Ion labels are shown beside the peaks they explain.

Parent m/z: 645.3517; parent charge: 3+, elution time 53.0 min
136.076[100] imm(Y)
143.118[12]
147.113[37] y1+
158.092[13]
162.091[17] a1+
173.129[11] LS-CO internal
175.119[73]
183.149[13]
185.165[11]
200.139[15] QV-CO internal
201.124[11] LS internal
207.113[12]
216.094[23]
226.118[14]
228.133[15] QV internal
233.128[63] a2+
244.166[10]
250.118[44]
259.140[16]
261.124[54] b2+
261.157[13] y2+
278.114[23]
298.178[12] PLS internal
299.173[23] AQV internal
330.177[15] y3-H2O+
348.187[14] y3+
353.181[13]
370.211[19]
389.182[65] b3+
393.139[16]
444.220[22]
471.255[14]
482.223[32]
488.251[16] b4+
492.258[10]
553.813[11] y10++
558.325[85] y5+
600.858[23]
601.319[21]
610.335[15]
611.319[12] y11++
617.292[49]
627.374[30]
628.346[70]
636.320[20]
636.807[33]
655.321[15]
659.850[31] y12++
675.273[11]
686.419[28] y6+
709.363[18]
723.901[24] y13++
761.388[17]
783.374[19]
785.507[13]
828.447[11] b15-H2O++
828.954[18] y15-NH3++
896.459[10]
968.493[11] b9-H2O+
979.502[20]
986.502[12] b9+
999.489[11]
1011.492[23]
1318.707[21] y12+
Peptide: [Delta:H(2)C(2)]-YAQVKPDGTYVKPLSNK
Estimated probability: 85%
Alternatives: something unlisted, probability 15%
Modifications: an acetaldehyde adduct on the N-terminus; Monoisotopic mass: 1933.0309 Da; Precursor mass error: +1.2 ppm; Matched intensity: 48%; Bonds covered: 12 of 16; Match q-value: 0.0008

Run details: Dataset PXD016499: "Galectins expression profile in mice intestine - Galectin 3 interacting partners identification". Origin (species): Mus musculus. The sample: strain: C57BL/6; material: jejunum enterocytes. The proteins had been digested by trypsin. The fragmentation method was HCD.